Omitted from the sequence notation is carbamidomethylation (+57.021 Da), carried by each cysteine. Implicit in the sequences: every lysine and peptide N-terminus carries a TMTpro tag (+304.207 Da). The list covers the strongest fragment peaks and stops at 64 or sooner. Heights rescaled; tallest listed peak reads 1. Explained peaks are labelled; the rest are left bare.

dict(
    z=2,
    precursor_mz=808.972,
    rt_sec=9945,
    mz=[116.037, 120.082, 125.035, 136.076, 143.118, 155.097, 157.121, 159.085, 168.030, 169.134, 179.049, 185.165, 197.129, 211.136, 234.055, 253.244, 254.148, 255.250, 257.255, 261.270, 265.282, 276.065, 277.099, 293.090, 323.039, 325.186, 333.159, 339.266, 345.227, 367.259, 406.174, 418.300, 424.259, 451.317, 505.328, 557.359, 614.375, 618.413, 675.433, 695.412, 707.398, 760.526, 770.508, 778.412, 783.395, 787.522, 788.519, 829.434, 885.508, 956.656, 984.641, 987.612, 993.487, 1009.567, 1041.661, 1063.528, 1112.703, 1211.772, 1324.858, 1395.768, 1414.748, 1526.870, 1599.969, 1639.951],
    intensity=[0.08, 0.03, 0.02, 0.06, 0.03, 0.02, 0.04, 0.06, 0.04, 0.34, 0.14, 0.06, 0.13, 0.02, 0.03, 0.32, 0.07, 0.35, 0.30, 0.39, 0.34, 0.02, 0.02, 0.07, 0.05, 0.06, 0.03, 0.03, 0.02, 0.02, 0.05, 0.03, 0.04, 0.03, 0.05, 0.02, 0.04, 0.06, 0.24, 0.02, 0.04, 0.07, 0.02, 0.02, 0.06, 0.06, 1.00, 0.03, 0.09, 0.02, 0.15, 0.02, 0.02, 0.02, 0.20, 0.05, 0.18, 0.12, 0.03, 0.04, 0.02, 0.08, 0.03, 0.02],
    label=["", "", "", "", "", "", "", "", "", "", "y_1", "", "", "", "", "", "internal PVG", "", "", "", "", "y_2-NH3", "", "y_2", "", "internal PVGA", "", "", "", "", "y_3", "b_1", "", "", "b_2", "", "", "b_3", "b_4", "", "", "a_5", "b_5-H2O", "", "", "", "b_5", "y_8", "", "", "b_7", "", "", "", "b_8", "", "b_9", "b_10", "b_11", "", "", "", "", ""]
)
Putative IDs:
  ISLGLPVGAVINC (confident)
Mods: only the fixed ones
Molecular formula: C66[13C]7H126N16[15N]2O20S
Monoisotopic mass: 1615.9292 Da
Share of listed intensity explained: 42%
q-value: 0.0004
Precursor neutral mass: 1615.929 Da
Order not fixed by the main ion series: P6-V7

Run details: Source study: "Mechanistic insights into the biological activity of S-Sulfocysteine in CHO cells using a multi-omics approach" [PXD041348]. Derived from Cricetulus griseus. Proteins were cut into peptides with trypsin. Data acquired on timsTOF Pro.